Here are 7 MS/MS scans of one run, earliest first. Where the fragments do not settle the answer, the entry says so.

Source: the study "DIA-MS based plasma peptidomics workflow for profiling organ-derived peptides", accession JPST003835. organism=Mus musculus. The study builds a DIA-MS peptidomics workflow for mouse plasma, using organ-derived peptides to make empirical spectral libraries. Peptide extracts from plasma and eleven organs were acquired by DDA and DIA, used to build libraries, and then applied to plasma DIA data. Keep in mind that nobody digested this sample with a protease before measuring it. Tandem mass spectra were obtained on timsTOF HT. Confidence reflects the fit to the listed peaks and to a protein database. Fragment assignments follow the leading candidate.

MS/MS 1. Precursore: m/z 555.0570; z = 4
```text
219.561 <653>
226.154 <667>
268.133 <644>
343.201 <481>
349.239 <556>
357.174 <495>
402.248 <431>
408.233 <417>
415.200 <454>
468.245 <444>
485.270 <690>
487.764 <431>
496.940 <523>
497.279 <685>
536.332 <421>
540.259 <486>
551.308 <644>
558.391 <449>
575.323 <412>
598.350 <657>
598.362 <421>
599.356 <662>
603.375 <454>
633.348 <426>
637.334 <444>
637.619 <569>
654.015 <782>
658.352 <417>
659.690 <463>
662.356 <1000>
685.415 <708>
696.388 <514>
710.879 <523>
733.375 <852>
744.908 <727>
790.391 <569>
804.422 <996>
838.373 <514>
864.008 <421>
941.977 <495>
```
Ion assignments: y5 at 575.32 | y6 at 662.36 | y7 at 733.38 | y8 at 804.42 | y13^2+ at 696.39 | y14^2+ at 744.91 | y14^3+ at 496.94 | b4 at 485.27 | b5 at 598.35 | b4-NH3 at 468.25 | INE internal at 357.17 | y14^3+ M+1 at 497.28
Suggested sequence: KINELMPKYAPKAASARTDL, probability 90%
Mass error: +0.1 ppm | Bonds covered: 8 of 19 | From protein: Mesencephalic astrocyte-derived neurotrophic factor (Manf, Q9CXI5) | Organism: Mus musculus | Measured neutral mass: 2216.199 Da

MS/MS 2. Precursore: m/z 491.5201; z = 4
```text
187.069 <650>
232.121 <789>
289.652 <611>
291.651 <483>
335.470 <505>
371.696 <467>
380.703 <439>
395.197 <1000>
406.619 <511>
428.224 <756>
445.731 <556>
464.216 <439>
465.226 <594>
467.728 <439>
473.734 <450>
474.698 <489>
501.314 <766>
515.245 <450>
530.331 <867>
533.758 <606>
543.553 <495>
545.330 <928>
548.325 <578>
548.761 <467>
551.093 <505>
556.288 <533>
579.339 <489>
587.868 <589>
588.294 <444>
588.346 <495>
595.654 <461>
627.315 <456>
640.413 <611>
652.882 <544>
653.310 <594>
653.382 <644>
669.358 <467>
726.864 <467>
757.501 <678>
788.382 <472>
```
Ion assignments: y6 at 757.50 | y8^2+ at 501.31 | y10^2+ at 588.35 | b7 at 788.38 | y5-H2O at 640.41 | y10-H2O^2+ at 579.34
Suggested sequence: SSRKEAESSPFVERLLK, probability 60%
Measured neutral mass: 1962.051 Da

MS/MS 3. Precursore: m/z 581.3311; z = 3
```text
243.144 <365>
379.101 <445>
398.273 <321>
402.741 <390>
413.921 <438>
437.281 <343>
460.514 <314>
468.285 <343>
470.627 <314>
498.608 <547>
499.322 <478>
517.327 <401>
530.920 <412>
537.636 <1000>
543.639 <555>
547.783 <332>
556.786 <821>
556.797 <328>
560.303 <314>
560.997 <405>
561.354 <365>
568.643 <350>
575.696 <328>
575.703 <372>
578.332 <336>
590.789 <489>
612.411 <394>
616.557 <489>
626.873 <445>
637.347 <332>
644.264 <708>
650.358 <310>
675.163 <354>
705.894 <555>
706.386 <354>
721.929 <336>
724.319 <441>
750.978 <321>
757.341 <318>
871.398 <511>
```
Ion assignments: y5 at 517.33 | b5 at 644.26 | b6 at 757.34 | b7 at 871.40 | b9^2+ at 556.79 | b12^2+ at 705.89 | y5-H2O at 499.32 | y6-H2O at 612.41 | b9-H2O^2+ at 547.78 | LGKV internal at 398.27
Suggested sequence: RNDEELNKLLGKVTI, probability 90%
Mass error: -1.1 ppm | Bonds covered: 6 of 14 | Measured neutral mass: 1740.971 Da

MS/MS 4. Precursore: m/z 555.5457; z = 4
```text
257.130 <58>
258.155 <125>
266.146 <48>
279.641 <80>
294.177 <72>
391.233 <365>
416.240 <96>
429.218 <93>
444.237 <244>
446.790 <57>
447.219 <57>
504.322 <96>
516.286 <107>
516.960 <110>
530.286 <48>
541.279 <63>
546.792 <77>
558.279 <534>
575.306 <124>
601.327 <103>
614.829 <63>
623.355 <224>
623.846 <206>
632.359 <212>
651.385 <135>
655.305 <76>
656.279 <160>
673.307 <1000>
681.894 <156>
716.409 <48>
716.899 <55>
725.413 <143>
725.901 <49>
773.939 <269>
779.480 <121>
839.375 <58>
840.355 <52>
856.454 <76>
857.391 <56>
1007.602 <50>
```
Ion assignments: y2 at 294.18 | y3 at 391.23 | y4 at 504.32 | y5 at 651.39 | y6 at 779.48 | y7^2+ at 446.79 | y8 at 1007.60 | y10^2+ at 632.36 | y11^2+ at 681.89 | y12^2+ at 725.41 | y13^2+ at 773.94 | y13^3+ at 516.29 | b2 at 258.16 | b3 at 444.24 | b4 at 558.28 | b4^2+ at 279.64 | b5 at 673.31 | b7 at 857.39 | y10-H2O^2+ at 623.36 | y10-NH3^2+ at 623.85 | y12-H2O^2+ at 716.41 | y12-NH3^2+ at 716.90 | b5-H2O at 655.31 | b5-NH3 at 656.28 | b7-H2O at 839.38 | b7-NH3 at 840.36 | a3 at 416.24 | a4 at 530.29
Suggested sequence: RTWNDPSVQQDIKFLPFK, probability 99%
Mass error: +0.1 ppm | Bonds covered: 14 of 17 | From protein: Endoplasmic reticulum chaperone BiP (Hspa5, P20029) | Organism: Mus musculus | Measured neutral mass: 2218.154 Da

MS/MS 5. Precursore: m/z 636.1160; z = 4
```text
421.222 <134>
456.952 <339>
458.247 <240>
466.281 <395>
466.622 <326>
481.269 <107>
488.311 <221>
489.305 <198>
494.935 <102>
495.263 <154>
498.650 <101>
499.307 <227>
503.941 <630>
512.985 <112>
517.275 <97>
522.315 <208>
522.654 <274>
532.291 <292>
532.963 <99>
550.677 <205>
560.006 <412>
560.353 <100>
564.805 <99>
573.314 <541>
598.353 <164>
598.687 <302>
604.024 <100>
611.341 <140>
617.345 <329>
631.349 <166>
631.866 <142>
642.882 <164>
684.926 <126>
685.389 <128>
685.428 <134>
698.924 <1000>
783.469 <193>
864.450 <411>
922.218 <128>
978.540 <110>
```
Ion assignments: y4 at 488.31 | y7 at 864.45 | y10^2+ at 573.31 | b12^2+ at 698.92 | b12^3+ at 466.28 | b14^3+ at 522.32 | b15^3+ at 560.01 | b16^3+ at 598.35 | b18^3+ at 685.39 | y10-NH3^2+ at 564.81 | prec-NH3^4+ at 631.87 | b14^3+ M+1 at 522.65 | b16^3+ M+1 at 598.69
Suggested sequence: ETRKRKGLKEGIPALDNFLDKL, probability 60%
Measured neutral mass: 2540.435 Da

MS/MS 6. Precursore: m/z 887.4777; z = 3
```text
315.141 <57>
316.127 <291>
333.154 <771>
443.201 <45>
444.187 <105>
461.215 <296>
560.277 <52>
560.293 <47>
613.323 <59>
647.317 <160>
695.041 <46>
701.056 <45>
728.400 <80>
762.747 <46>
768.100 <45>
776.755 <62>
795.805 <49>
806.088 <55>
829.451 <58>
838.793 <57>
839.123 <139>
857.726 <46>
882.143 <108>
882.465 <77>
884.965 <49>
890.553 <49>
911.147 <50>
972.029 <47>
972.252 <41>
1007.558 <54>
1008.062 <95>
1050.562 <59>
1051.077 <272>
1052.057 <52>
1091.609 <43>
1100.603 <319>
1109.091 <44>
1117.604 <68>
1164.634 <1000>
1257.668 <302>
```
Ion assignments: y2 at 333.15 | y3 at 461.22 | y4 at 560.28 | y5 at 647.32 | y19^2+ at 1117.60 | b6 at 613.32 | b17^2+ at 972.03 | b18^2+ at 1007.56 | b19^2+ at 1051.08 | b20^2+ at 1100.60 | b21^2+ at 1164.63 | b22^2+ at 1257.67 | y2-NH3 at 316.13 | y3-H2O at 443.20 | y3-NH3 at 444.19 | y19-NH3^2+ at 1109.09 | b20-H2O^2+ at 1091.61 | b18^2+ M+1 at 1008.06
Suggested sequence: LDPTSVTLKPMEIRTFLASVQWQ, probability 90%
Mass error: +2.6 ppm | Bonds covered: 8 of 22 | From protein: Lysosomal alpha-mannosidase (Man2b1, O09159) | Organism: Mus musculus | Measured neutral mass: 2659.411 Da

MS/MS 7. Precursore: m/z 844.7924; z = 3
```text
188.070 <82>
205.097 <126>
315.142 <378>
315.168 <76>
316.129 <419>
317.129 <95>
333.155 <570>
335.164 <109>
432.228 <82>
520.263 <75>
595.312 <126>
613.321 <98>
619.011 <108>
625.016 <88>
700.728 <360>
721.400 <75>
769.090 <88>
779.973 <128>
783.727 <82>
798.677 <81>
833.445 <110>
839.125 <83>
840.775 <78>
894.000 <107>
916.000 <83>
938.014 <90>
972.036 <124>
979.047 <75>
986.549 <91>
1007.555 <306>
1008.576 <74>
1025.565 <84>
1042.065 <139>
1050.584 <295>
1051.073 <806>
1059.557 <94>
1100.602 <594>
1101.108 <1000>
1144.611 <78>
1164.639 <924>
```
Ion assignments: y1 at 205.10 | y2 at 333.16 | y3 at 432.23 | b6 at 613.32 | b17^2+ at 972.04 | b18^2+ at 1007.56 | b19^2+ at 1051.07 | b20^2+ at 1100.60 | b21^2+ at 1164.64 | y2-H2O at 315.14 | y2-NH3 at 316.13 | b6-H2O at 595.31 | b15-NH3^2+ at 833.45 | b19-H2O^2+ at 1042.07 | prec-NH3^3+ at 839.13 | SVQ internal at 315.17 | b20^2+ M+1 at 1101.11
Suggested sequence: LDPTSVTLKPMEIRTFLASVQW, probability 90%
Mass error: +3.8 ppm | Bonds covered: 6 of 21 | From protein: Lysosomal alpha-mannosidase (Man2b1, O09159) | Organism: Mus musculus | Measured neutral mass: 2531.355 Da